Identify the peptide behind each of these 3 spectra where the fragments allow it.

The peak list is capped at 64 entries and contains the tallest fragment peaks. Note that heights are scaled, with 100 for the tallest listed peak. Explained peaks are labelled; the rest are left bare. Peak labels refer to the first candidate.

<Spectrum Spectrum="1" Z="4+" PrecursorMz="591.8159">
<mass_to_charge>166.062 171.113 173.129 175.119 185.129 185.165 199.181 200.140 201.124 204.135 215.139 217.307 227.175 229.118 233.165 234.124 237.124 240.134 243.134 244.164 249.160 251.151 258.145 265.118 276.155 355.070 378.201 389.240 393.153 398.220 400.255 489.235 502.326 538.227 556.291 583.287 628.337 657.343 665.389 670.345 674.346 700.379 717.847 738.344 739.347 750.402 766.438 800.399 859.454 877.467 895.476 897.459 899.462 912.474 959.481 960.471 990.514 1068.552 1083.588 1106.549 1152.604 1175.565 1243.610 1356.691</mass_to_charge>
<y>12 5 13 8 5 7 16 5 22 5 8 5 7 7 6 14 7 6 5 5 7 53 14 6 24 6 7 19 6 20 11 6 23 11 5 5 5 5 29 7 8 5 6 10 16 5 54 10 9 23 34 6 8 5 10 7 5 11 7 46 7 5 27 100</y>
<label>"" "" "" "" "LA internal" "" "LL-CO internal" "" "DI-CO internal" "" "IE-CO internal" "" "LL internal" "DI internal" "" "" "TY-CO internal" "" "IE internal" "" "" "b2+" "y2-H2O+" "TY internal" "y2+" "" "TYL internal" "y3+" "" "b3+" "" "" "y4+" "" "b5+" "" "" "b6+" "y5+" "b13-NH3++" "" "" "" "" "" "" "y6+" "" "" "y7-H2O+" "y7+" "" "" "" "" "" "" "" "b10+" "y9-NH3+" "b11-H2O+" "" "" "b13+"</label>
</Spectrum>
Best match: IHFGTTGK[+57.0215]LASADIETYLLEK (70%); else anything else (30%)

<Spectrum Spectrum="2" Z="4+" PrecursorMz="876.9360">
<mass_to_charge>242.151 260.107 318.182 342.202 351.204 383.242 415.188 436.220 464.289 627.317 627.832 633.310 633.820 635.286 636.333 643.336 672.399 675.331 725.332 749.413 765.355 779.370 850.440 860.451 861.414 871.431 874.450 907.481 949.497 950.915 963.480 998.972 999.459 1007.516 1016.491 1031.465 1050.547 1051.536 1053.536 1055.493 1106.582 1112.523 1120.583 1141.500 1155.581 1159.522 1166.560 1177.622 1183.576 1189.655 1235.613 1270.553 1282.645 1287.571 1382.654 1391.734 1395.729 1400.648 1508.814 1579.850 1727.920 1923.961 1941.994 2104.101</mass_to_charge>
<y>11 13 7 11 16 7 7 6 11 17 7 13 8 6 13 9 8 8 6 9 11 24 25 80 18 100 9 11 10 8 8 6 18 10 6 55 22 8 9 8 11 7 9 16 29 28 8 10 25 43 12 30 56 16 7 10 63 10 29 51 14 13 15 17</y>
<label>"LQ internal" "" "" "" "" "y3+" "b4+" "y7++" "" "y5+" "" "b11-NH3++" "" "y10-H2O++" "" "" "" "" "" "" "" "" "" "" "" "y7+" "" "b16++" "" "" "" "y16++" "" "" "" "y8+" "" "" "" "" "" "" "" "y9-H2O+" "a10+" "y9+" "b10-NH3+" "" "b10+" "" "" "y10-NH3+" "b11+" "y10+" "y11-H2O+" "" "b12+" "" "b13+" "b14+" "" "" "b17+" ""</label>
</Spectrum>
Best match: DLGEEHFK[+57.0215]GLVLIAFSQYLQQC[+57.0215]PFDEHVK (45%); else DLGEEH[+57.0215]FKGLVLIAFSQYLQQC[+57.0215]PFDEHVK (10%); else DLGEE[+57.0215]HFKGLVLIAFSQYLQQC[+57.0215]PFDEHVK (5%); else anything else (40%)
Localization is not certain.

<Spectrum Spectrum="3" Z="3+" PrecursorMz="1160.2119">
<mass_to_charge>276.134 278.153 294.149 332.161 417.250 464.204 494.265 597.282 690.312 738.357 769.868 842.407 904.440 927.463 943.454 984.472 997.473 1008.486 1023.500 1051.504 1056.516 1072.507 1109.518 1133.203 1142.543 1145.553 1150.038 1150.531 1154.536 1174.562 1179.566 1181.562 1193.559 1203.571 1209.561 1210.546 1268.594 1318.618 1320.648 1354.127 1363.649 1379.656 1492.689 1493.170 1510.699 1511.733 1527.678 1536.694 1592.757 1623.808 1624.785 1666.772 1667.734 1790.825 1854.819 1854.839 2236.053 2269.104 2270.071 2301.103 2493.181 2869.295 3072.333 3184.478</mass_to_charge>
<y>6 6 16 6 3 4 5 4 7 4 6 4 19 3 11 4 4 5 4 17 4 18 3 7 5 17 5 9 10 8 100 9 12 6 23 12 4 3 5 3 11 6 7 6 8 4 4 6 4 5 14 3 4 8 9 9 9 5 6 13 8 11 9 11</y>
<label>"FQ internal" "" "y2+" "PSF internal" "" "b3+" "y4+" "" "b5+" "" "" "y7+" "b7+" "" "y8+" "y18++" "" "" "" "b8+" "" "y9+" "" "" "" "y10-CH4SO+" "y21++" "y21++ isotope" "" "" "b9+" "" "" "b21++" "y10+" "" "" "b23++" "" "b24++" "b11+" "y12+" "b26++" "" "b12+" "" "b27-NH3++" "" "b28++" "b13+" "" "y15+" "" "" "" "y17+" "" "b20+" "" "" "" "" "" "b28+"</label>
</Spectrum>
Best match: FRC[+57.0215]PETLFQPSFIGMESAGIHETAYNSIM[+15.9949]K at M+1 (99%)
Mods: carbamidomethylation on C3 and oxidation on M29
Explained intensity: 61%
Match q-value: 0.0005

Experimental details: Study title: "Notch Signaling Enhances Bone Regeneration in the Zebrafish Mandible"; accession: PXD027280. The sample was prepared from Danio rerio. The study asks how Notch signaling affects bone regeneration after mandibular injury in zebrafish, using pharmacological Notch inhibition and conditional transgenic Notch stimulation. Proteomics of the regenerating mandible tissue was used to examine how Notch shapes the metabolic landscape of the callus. The digesting enzyme was trypsin. MS used: Q Exactive HF. The software merged each recognised isotope cluster into one peak at charge 1.